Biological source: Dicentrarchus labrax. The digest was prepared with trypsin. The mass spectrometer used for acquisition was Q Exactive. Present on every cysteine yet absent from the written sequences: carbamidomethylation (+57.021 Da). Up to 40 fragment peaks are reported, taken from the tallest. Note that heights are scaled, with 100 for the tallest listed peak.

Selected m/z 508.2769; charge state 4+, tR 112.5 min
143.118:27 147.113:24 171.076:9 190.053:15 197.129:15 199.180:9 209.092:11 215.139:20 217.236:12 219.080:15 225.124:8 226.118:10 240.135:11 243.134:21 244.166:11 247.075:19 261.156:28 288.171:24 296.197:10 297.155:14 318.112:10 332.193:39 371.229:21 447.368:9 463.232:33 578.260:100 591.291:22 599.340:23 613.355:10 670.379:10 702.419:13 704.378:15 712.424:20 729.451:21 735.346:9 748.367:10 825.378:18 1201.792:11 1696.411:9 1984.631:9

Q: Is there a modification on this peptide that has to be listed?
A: Modifications to report: none.

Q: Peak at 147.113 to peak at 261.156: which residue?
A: Subtraction gives 114.043, which matches the residue mass of asparagine (N) (114.043).

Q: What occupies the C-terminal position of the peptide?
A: K, lysine.

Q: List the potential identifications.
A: KLELDLKELEAGIDMANK - secure

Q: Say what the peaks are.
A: 147.113 -> y1; 261.156 -> y2; 332.193 -> y3; 463.232 -> y4; 578.260 -> y5; 748.367 -> y7; 371.229 -> b3; 599.340 -> b5; 712.424 -> b6; 670.379 -> b12 2+; 215.139 -> int(LE-CO); 219.080 -> int(DM-CO); 225.124 -> int(LE-H2O); 243.134 -> int(LE); 247.075 -> int(DM); 318.112 -> int(DMA)

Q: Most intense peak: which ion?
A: That's y5 at m/z 578.260, in other words the last 5 residues (DMANK), charge 1+.

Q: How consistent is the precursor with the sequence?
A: A theoretical m/z of 508.2764 puts the error at +1.0 ppm.

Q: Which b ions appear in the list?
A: b3, b5, b6 and b12.

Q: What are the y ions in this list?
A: y1, y2, y3, y4, y5 and y7.